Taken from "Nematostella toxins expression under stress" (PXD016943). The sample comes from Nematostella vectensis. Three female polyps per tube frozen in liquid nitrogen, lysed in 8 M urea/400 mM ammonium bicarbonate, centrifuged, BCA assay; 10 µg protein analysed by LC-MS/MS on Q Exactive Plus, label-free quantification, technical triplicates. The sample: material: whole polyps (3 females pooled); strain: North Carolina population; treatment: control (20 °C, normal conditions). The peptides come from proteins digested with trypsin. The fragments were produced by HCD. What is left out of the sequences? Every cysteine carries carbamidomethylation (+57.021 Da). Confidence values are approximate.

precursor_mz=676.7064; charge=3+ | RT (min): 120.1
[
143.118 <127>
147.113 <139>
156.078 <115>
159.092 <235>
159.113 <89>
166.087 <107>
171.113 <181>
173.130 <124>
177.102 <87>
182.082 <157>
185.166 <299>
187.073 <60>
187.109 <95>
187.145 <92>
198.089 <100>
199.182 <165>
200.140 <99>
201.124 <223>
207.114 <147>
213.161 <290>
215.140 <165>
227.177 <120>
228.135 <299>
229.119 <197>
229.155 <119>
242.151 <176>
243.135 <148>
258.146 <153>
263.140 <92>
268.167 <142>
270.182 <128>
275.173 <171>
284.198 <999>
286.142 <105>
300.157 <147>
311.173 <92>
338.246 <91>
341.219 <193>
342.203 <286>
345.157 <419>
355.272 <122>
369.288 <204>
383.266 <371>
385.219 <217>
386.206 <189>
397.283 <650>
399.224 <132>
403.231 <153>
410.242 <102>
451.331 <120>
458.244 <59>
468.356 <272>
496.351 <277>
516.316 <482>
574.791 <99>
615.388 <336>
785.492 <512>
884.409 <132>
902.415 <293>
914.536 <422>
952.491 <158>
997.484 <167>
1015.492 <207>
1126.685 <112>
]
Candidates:
- LGGTVEDTELVEGLVLQQK	very high
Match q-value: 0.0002 | Protein: T-complex protein 1 subunit delta (NEMVEDRAFT_v1g176357, A7T288) | Neutral mass: 2027.097 Da | Stretches of unproven order: L1-G2, T4-E9, G13-L14
Fragment matches:
[
143.118 <127> = a2
147.113 <139> = y1
156.078 <115> = unassigned
159.092 <235> = unassigned
159.113 <89> = unassigned
166.087 <107> = unassigned
171.113 <181> = b2
173.130 <124> = unassigned
177.102 <87> = unassigned
182.082 <157> = unassigned
185.166 <299> = unassigned
187.073 <60> = unassigned
187.109 <95> = unassigned
187.145 <92> = unassigned
198.089 <100> = unassigned
199.182 <165> = unassigned
200.140 <99> = a3
201.124 <223> = unassigned
207.114 <147> = unassigned
213.161 <290> = unassigned
215.140 <165> = unassigned
227.177 <120> = unassigned
228.135 <299> = b3
229.119 <197> = unassigned
229.155 <119> = unassigned
242.151 <176> = unassigned
243.135 <148> = unassigned
258.146 <153> = y2-NH3
263.140 <92> = unassigned
268.167 <142> = unassigned
270.182 <128> = internal GLV
275.173 <171> = y2
284.198 <999> = unassigned
286.142 <105> = internal VEG
300.157 <147> = internal EGL
311.173 <92> = b4-H2O
338.246 <91> = unassigned
341.219 <193> = internal VLQ
342.203 <286> = internal ELV
345.157 <419> = unassigned
355.272 <122> = unassigned
369.288 <204> = unassigned
383.266 <371> = internal GLVL
385.219 <217> = y3-H2O
386.206 <189> = y3-NH3
397.283 <650> = unassigned
399.224 <132> = internal LVEG
403.231 <153> = y3
410.242 <102> = b5-H2O
451.331 <120> = unassigned
458.244 <59> = unassigned
468.356 <272> = unassigned
496.351 <277> = unassigned
516.316 <482> = y4
574.791 <99> = unassigned
615.388 <336> = y5
785.492 <512> = y7
884.409 <132> = b9-H2O
902.415 <293> = b9
914.536 <422> = y8
952.491 <158> = unassigned
997.484 <167> = b10-H2O
1015.492 <207> = b10
1126.685 <112> = y10
]